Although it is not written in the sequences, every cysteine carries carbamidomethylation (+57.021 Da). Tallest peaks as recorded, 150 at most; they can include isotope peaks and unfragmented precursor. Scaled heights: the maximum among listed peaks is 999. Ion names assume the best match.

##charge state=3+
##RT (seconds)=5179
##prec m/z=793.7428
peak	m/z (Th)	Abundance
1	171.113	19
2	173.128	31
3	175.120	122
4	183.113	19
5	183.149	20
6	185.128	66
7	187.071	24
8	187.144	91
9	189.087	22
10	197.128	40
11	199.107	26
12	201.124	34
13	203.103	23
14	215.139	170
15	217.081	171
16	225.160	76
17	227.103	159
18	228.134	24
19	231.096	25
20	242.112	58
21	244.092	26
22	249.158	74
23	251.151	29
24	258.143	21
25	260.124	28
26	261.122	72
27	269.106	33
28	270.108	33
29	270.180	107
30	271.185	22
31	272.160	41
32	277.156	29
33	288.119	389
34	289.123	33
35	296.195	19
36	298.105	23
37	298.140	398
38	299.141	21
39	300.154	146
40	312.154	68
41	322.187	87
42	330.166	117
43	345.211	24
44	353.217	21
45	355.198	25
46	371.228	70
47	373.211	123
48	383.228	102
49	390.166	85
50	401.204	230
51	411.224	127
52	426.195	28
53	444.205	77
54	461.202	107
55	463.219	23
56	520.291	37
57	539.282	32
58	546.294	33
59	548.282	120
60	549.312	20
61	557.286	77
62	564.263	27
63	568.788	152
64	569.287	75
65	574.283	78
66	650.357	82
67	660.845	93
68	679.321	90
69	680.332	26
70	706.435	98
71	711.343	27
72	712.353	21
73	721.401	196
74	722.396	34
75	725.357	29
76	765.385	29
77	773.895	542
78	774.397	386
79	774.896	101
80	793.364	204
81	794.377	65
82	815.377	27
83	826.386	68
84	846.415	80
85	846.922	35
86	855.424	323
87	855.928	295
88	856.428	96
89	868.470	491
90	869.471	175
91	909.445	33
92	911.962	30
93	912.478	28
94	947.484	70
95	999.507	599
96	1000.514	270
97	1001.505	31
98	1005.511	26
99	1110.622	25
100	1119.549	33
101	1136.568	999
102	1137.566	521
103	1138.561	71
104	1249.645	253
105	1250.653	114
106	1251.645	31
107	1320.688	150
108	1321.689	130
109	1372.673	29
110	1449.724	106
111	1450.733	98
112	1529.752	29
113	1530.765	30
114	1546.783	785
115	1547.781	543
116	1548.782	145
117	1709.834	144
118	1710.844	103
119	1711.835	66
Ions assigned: 175.120 (y1), 185.128 (AI internal), 187.071 (DA internal), 187.144 (IT-CO internal), 189.087 (TD-CO internal), 197.128 (IT-H2O internal), 199.107 (PE-CO internal), 215.139 (IT internal), 217.081 (TD internal), 227.103 (PE internal), 228.134 (NL internal), 249.158 (IY-CO internal), 251.151 (IH internal), 261.122 (YP internal), 269.106 (HM internal), 270.108 (TDA-H2O internal), 270.180 (b3), 271.185 (b3 M+1), 277.156 (IY internal), 288.119 (TDA internal), 289.123 (TDA internal M+1), 298.140 (PEA internal), 299.141 (PEA internal M+1), 300.154 (DAI internal), 312.154 (ITD-H2O internal), 322.187 (y2), 330.166 (ITD internal), 353.217 (b4-H2O), 371.228 (b4), 390.166 (YPE internal), 401.204 (ITDA internal), 411.224 (PEAI internal), 461.202 (YPEA internal), 463.219 (DAIY internal), 539.282 (b6-H2O), 548.282 (PEAIH internal), 549.312 (y4), 557.286 (b6), 568.788 (y9^2+), 569.287 (y9^2+ M+1), 650.357 (y5), 660.845 (y11^2+), 679.321 (PEAIHM internal), 721.401 (y6), 725.357 (y12^2+), 765.385 (y13-NH3^2+), 773.895 (y13^2+), 774.397 (y13^2+ M+1), 774.896 (y13^2+ M+2), 846.415 (y14-H2O^2+), 846.922 (y14-H2O^2+ M+1), 855.424 (y14^2+), 855.928 (y14^2+ M+1), 856.428 (y14^2+ M+2), 868.470 (y7), 869.471 (y7 M+1), 911.962 (y15^2+), 912.478 (b9-H2O), 947.484 (y16^2+), 999.507 (y8), 1000.514 (y8 M+1), 1119.549 (y9-NH3), 1136.568 (y9), 1137.566 (y9 M+1), 1138.561 (y9 M+2), 1249.645 (y10), 1250.653 (y10 M+1), 1320.688 (y11), 1321.689 (y11 M+1), 1449.724 (y12), 1450.733 (y12 M+1), 1529.752 (y13-NH3), 1530.765 (y13-NH3 M+1), 1546.783 (y13), 1547.781 (y13 M+1), 1548.782 (y13 M+2), 1709.834 (y14), 1710.844 (y14 M+1), 1711.835 (y14 M+2)
Assignment: GVITDAIYPEAIHMFATNLFR
Chance of being right: 0.99
Next best: nothing close
Monoisotopic mass: 2378.2093 Da
Error: -1.1 ppm
Explained intensity: 87%
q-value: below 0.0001
Protein match: Serine/threonine protein phosphatase 2A regulatory subunit (DPMN_096078, A0A9D4L8K3)
Position in protein: 145-165
Observed mass: 2378.207 Da

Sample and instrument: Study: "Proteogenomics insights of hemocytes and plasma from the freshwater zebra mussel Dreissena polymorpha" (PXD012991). The sample comes from Dreissena polymorpha. The peptides come from proteins digested with trypsin. Instrument used: Q Exactive.